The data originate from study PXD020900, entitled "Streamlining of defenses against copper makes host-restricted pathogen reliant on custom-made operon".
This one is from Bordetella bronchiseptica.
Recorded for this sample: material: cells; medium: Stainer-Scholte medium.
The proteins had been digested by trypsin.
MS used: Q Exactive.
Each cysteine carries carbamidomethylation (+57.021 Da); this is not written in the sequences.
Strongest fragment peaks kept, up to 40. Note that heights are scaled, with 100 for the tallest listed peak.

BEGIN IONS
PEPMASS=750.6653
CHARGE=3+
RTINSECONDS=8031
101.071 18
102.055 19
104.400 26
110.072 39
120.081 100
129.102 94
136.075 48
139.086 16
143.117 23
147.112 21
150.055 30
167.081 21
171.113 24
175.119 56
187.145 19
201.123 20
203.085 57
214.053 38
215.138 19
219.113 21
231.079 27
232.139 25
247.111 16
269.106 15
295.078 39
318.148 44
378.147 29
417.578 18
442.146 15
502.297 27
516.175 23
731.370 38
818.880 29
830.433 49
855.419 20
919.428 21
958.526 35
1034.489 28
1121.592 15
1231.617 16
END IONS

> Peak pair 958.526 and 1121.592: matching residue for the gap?
Spacing 163.066 -> tyrosine (Y), residue mass 163.063.

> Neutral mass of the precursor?
With 1.00728 as the proton mass, (m/z − 1.00728) × 3 = 2248.974 Da.

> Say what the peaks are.
175.119  y1 +R
502.297  y4 +VVE
731.370  y6 +ND
830.433  y7 +V
958.526  y8 +K
1121.592  y9 +Y
818.880  y13^2
295.078  b2 +M(+15.99)M(+15.99)
442.146  b3 +F
231.079  b2-64
378.147  b3-64
516.175  internal-PCEE
102.055  imm(E)
120.081  imm(F)
136.075  imm(Y)

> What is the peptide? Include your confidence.
M(+15.99)M(+15.99)FATPCEEYKVNDVVER
Match probability: 99%

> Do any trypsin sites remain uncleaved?
1 found, after K11.

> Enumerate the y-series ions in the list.
y1, y4, y6, y7, y8, y9 and y13.

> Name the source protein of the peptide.
Citrate synthase (gltA, A0A0H3LSD2), residues 205 to 222.